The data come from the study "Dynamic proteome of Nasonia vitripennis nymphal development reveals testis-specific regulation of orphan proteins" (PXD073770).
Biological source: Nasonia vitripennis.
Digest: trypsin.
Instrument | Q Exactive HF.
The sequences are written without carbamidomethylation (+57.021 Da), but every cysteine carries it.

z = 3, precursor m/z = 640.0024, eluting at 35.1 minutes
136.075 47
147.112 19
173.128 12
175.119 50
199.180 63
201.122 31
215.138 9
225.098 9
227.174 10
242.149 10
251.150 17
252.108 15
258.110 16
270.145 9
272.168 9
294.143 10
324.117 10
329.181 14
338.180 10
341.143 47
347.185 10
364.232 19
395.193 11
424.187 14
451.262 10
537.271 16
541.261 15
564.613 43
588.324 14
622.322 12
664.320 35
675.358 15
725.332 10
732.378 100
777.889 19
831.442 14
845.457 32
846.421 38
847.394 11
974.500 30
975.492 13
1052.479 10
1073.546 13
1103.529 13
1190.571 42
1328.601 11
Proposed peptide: LLHNIHSEEIGSHLYR (99%)
Modified residues: none | Elemental formula: C85H132N26O25 | Calculated monoisotopic mass: 1916.9857 Da | Error: -0.2 ppm | Share of listed intensity explained: 70% | Protein: Fatty acid synthase (A0A7M7H896) | Position in protein: 475-490 | Taxon: Nasonia vitripennis | Residues whose order the peaks leave open: N4-I5
Peak assignments: 732.378 -> y6, 199.180 -> a2, 175.119 -> y1, 136.075 -> immonium Y, 564.613 -> y14^3+, 1190.571 -> y10, 846.421 -> y14^2+, 664.320 -> y11^2+, 845.457 -> y7, 974.500 -> y8, 364.232 -> b3, 777.889 -> y13^2+, 251.150 -> int LH, 537.271 -> b9^2+, 675.358 -> y5, 252.108 -> int HN, 329.181 -> y5-18^2+, 588.324 -> y4, 1103.529 -> y9, 1073.546 -> b9, 622.322 -> b11^2+, 338.180 -> y2, 451.262 -> y3, 227.174 -> b2, 225.098 -> int HS